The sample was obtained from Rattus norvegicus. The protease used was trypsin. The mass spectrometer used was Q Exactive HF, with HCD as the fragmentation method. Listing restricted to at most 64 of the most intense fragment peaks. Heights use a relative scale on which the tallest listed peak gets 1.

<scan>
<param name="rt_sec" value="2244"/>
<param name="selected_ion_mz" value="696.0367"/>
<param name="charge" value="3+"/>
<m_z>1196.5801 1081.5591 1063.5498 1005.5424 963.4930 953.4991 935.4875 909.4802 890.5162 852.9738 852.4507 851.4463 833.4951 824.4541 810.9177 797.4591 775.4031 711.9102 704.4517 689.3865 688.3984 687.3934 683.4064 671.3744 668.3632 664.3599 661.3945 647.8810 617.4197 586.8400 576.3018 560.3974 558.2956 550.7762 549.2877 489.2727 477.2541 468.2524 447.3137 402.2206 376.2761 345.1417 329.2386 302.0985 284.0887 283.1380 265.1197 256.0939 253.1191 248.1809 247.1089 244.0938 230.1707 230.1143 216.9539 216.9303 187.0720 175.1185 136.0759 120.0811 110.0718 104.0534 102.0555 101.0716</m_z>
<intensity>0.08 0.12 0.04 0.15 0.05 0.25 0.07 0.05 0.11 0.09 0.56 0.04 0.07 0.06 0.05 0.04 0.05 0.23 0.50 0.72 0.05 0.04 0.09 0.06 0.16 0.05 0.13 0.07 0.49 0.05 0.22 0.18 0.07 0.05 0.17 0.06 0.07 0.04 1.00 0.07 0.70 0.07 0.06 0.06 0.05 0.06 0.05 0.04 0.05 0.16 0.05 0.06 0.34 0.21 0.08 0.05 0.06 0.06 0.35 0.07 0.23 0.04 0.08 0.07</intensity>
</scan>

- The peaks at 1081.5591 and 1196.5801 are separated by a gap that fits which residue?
  Gap of 115.0210 observed, consistent with residue mass 115.0269 for asparagine (N) with deamidation.

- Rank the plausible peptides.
  * (+229.16)-VC(+57.02)SIYTQN(+0.98)GESGLAK(+229.16) (prob. 0.99)

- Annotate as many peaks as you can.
  447.3137 y2, 689.3865 b4, 376.2761 y1, 852.4507 b5, 704.4517 y5, 617.4197 y4, 136.0759 imm Y, 230.1707 whole tag, 953.4991 b6, 576.3018 b3, 230.1143 TQ internal, 560.3974 y3, 1005.5424 y8, 661.3945 a4, 1081.5591 b7, 890.5162 y7, 1196.5801 b8, 102.0555 imm E, 345.1417 TQN(+0.98) internal, 935.4875 b6-H2O, 101.0716 imm Q, 558.2956 b3-H2O, 833.4951 y6, 187.0720 GE internal, 329.2386 b1, 244.0938 QN(+0.98) internal, 671.3744 b4-H2O, 302.0985 N(+0.98)GE internal, 824.4541 a5, 489.2727 b2, 247.1089 YT-H2O internal, 265.1197 YT internal, 284.0887 N(+0.98)GE-H2O internal, 1063.5498 b7-H2O

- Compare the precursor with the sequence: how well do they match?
  The error is +3.1 ppm, given a calculated m/z of 696.0345.

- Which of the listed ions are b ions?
  b1, b2, b3, b4, b5, b6, b7 and b8.

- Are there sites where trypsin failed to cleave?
  Zero missed sites.